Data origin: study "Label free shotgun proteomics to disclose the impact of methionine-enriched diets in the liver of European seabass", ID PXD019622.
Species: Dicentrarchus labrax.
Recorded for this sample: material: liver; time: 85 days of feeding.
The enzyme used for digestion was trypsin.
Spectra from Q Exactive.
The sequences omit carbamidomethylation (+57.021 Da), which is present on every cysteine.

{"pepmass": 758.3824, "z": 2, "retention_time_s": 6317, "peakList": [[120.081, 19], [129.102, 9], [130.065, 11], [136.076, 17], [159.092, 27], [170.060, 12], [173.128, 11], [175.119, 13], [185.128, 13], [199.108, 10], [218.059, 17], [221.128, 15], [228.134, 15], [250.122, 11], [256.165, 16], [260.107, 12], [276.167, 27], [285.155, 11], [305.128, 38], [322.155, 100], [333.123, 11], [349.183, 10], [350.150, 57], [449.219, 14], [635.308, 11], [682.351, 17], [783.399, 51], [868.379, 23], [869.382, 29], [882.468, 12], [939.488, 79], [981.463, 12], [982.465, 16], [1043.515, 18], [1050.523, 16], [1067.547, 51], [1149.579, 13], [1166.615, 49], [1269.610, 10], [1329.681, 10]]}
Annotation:
* 322.16 = a2
* 939.49 = y9
* 350.15 = b2
* 1067.55 = y10
* 783.40 = y7
* 1166.62 = y11
* 159.09 = Imm-W
* 120.08 = Imm-F
* 136.08 = Imm-Y
* 682.35 = y6
* 228.13 = internal-VQ
* 449.22 = b3
* 175.12 = y1
* 1149.58 = b10-H2O
* 882.47 = y8
* 285.16 = internal-VQG
* 349.18 = y3
* 1329.68 = y12
Interpretation: WYVQGVTSFVSSR, near certain, 99%
Chemical formula: C70H102N18O20; Theoretical neutral mass: 1514.7518 Da; Matched intensity: 62%; Measured neutral mass: 1514.750 Da; Stretches of unproven order: S8-V10